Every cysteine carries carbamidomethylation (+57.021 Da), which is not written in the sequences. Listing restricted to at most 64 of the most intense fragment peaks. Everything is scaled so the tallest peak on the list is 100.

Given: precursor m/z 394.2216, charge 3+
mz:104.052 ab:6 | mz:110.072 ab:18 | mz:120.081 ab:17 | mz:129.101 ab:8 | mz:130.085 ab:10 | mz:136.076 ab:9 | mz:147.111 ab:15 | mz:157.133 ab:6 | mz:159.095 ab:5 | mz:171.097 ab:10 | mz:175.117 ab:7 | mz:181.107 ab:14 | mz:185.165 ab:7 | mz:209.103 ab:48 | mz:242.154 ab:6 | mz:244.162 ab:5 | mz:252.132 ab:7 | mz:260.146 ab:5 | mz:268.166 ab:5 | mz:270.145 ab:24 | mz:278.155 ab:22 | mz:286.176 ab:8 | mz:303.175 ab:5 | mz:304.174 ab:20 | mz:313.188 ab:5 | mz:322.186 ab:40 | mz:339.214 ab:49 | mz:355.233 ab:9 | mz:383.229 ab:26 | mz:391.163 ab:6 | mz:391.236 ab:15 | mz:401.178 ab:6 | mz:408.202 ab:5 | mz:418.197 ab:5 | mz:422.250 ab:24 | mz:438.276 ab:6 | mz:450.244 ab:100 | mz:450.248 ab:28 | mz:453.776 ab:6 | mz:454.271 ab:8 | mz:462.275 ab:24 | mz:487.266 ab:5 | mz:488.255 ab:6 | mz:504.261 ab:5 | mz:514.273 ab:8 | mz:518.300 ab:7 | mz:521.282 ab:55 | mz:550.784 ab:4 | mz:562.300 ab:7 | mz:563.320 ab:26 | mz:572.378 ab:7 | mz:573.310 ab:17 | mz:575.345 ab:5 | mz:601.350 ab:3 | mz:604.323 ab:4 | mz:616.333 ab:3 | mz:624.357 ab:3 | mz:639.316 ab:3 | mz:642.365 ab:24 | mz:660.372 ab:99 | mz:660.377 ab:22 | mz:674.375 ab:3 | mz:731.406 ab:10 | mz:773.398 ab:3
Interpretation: HALQAPTAIMK
Certainty: 99%
Modifications: none
Chemical formula: C52H89N15O14S
Calculated monoisotopic mass: 1179.6434 Da
Matched intensity: 53%
Cleavages seen: 9 of 10
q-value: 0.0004
Neutral mass: 1179.643 Da
Order taken from the database: H1-A2
Labelled peaks:
mz:104.052 ab:6 imm(M) | mz:110.072 ab:18 imm(H) | mz:120.081 ab:17 unassigned | mz:129.101 ab:8 y1-H2O | mz:130.085 ab:10 y1-NH3 | mz:136.076 ab:9 unassigned | mz:147.111 ab:15 y1 | mz:157.133 ab:6 unassigned | mz:159.095 ab:5 unassigned | mz:171.097 ab:10 unassigned | mz:175.117 ab:7 unassigned | mz:181.107 ab:14 a2 | mz:185.165 ab:7 unassigned | mz:209.103 ab:48 b2 | mz:242.154 ab:6 unassigned | mz:244.162 ab:5 unassigned | mz:252.132 ab:7 int(APT-H2O) | mz:260.146 ab:5 unassigned | mz:268.166 ab:5 int(TAI-H2O) | mz:270.145 ab:24 int(APT) | mz:278.155 ab:22 y2 | mz:286.176 ab:8 int(TAI) | mz:303.175 ab:5 unassigned | mz:304.174 ab:20 b3-H2O | mz:313.188 ab:5 int(ALQ) | mz:322.186 ab:40 b3 | mz:339.214 ab:49 unassigned | mz:355.233 ab:9 unassigned | mz:383.229 ab:26 int(PTAI) | mz:391.163 ab:6 unassigned | mz:391.236 ab:15 y3 | mz:401.178 ab:6 unassigned | mz:408.202 ab:5 unassigned | mz:418.197 ab:5 unassigned | mz:422.250 ab:24 a4 | mz:438.276 ab:6 unassigned | mz:450.244 ab:100 unassigned | mz:450.248 ab:28 b4 | mz:453.776 ab:6 unassigned | mz:454.271 ab:8 unassigned | mz:462.275 ab:24 y4 | mz:487.266 ab:5 unassigned | mz:488.255 ab:6 unassigned | mz:504.261 ab:5 b5-NH3 | mz:514.273 ab:8 unassigned | mz:518.300 ab:7 unassigned | mz:521.282 ab:55 b5 | mz:550.784 ab:4 unassigned | mz:562.300 ab:7 unassigned | mz:563.320 ab:26 y5 | mz:572.378 ab:7 unassigned | mz:573.310 ab:17 unassigned | mz:575.345 ab:5 unassigned | mz:601.350 ab:3 unassigned | mz:604.323 ab:4 unassigned | mz:616.333 ab:3 unassigned | mz:624.357 ab:3 unassigned | mz:639.316 ab:3 unassigned | mz:642.365 ab:24 y6-H2O | mz:660.372 ab:99 unassigned | mz:660.377 ab:22 y6 | mz:674.375 ab:3 unassigned | mz:731.406 ab:10 y7 | mz:773.398 ab:3 b8-NH3

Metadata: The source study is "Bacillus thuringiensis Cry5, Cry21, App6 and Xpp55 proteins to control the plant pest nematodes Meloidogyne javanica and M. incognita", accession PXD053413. Sample species: Bacillus thuringiensis. Digestion was done with trypsin. Measured on TripleTOF 6600.